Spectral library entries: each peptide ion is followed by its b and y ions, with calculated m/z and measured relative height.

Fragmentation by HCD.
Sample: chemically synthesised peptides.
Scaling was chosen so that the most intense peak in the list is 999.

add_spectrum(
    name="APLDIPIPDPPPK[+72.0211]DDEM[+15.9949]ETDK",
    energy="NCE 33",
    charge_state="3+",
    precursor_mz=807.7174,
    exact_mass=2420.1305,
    m_z=[147.113, 169.097, 262.140, 282.181, 363.187, 397.208, 510.292, 607.345, 639.265, 648.269, 696.795, 720.429, 745.322, 768.308, 883.335, 932.509, 998.362, 1029.562, 1198.478, 1295.531, 1392.583, 1489.636],
    RelativeIntensity=[191, 107, 99, 92, 113, 629, 635, 117, 96, 273, 999, 392, 758, 47, 83, 566, 152, 169, 71, 581, 311, 87],
    ann=["y1", "b2", "y2", "b3", "y3", "b4", "b5", "b6", "y5", "y10++", "y11++", "b7", "y12++", "y6", "y7", "b9", "y8", "b10", "y9", "y10", "y11", "y12"]
)

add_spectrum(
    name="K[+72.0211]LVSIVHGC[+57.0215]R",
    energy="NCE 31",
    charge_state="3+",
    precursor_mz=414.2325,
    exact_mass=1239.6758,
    m_z=[175.119, 250.658, 314.207, 392.171, 413.276, 425.263, 464.245, 500.308, 529.230, 613.392, 628.298, 712.460, 828.414],
    RelativeIntensity=[529, 18, 999, 117, 965, 54, 29, 398, 27, 145, 8, 40, 29],
    ann=["y1", "b4++", "b2", "y3", "b3", "b7++", "y8++", "b4", "y4", "b5", "y5", "b6", "y7"]
)

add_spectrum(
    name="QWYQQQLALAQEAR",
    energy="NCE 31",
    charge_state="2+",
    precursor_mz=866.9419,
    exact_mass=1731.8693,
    m_z=[175.119, 246.156, 315.145, 375.199, 478.208, 500.283, 503.257, 564.312, 574.294, 606.267, 628.341, 687.378, 734.326, 758.416, 802.913, 862.384, 871.500, 999.558, 1046.505, 1127.617, 1255.675, 1418.739, 1604.818],
    RelativeIntensity=[579, 321, 711, 278, 355, 14, 466, 32, 725, 196, 58, 545, 191, 999, 39, 18, 914, 712, 40, 680, 565, 759, 10],
    ann=["y1", "y2", "b2", "y3", "b3", "y9++", "y4", "y10++", "y5", "b4", "y11++", "y6", "b5", "y7", "y13++", "b6", "y8", "y9", "b8", "y10", "y11", "y12", "y13"]
)

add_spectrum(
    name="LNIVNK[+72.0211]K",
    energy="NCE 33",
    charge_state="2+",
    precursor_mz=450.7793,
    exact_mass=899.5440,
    m_z=[147.113, 228.134, 341.218, 347.229, 461.272, 560.340, 673.424, 787.467],
    RelativeIntensity=[214, 267, 190, 147, 202, 225, 127, 999],
    ann=["y1", "b2", "b3", "y2", "y3", "y4", "y5", "y6"]
)

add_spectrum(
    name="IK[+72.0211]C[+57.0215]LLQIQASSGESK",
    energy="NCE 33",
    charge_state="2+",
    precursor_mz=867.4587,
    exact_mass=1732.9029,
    m_z=[147.113, 234.145, 314.207, 333.159, 363.187, 420.209, 507.241, 594.273, 657.858, 665.310, 793.369, 906.453, 1034.511, 1147.595, 1260.679],
    RelativeIntensity=[83, 272, 999, 18, 31, 156, 280, 462, 32, 514, 458, 610, 560, 588, 332],
    ann=["y1", "y2", "b2", "y7++", "y3", "y4", "y5", "y6", "b11++", "y7", "y8", "y9", "y10", "y11", "y12"]
)

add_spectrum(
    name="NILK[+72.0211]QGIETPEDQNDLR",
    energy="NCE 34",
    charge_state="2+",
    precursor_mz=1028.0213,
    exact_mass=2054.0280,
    m_z=[175.119, 228.134, 288.203, 341.218, 541.334, 645.331, 669.393, 760.358, 986.454, 1087.501, 1216.544, 1329.628, 1386.650, 1514.708, 1714.824],
    RelativeIntensity=[292, 838, 689, 481, 197, 493, 79, 134, 999, 513, 721, 191, 913, 327, 148],
    ann=["y1", "b2", "y2", "b3", "b4", "y5", "b5", "y6", "y8", "y9", "y10", "y11", "y12", "y13", "y14"]
)

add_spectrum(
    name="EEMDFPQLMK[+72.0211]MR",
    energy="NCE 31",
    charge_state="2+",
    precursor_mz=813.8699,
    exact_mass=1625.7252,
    m_z=[175.119, 259.092, 306.159, 390.133, 439.733, 488.259, 505.160, 506.276, 561.794, 619.307, 637.316, 652.228, 684.827, 749.281, 749.349, 750.400, 878.459, 975.511, 990.424, 1122.580, 1237.607, 1368.647],
    RelativeIntensity=[106, 267, 49, 17, 12, 155, 69, 103, 46, 2, 150, 11, 3, 2, 2, 146, 103, 999, 9, 171, 134, 55],
    ann=["y1", "b2", "y2", "b3", "y6++", "y7++", "b4", "y3", "y8++", "y9++", "y4", "b5", "y10++", "b6", "y11++", "y5", "y6", "y7", "b8", "y8", "y9", "y10"]
)

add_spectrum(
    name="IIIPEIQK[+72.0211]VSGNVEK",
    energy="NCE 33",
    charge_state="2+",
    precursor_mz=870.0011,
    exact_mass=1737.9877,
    m_z=[147.113, 227.175, 276.155, 340.259, 375.224, 466.756, 489.267, 530.785, 546.288, 566.355, 587.327, 633.320, 700.375, 732.389, 756.917, 932.505, 1060.563, 1173.647, 1302.690, 1399.743],
    RelativeIntensity=[67, 999, 86, 46, 32, 8, 34, 17, 102, 14, 23, 366, 408, 264, 52, 245, 245, 194, 87, 776],
    ann=["y1", "b2", "y2", "b3", "y3", "y8++", "y4", "y9++", "y5", "b5", "y10++", "y6", "y12++", "y7", "y13++", "y8", "y9", "y10", "y11", "y12"]
)

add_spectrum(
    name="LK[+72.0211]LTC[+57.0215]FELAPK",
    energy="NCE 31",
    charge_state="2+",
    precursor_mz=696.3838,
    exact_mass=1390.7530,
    m_z=[147.113, 244.166, 279.168, 314.207, 315.203, 427.292, 428.287, 482.744, 528.339, 557.329, 574.805, 639.842, 688.370, 704.398, 864.428, 965.476],
    RelativeIntensity=[123, 624, 4, 999, 299, 175, 167, 14, 17, 87, 23, 2, 53, 87, 23, 4],
    ann=["y1", "y2", "y5++", "b2", "y3", "b3", "y4", "b7++", "b4", "y5", "b9++", "y10++", "b5", "y6", "y7", "y8"]
)

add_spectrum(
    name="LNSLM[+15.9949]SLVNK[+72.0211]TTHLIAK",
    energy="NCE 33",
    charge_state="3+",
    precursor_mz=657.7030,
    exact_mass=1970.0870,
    m_z=[147.113, 218.150, 228.134, 315.166, 331.234, 428.250, 444.318, 549.319, 575.286, 581.377, 598.854, 655.396, 682.425, 698.912, 772.429, 775.402, 783.472, 828.971, 872.487, 874.470, 929.509, 983.588, 1097.631, 1196.700, 1309.784, 1396.816],
    RelativeIntensity=[462, 695, 810, 604, 275, 53, 223, 177, 273, 265, 188, 94, 284, 222, 348, 69, 548, 82, 153, 80, 99, 282, 999, 586, 90, 220],
    ann=["y1", "y2", "b2", "b3", "y3", "b4", "y4", "y9++", "b5", "y5", "y10++", "y11++", "y6", "y12++", "y13++", "b7", "y7", "y14++", "y15++", "b8", "y16++", "y8", "y9", "y10", "y11", "y12"]
)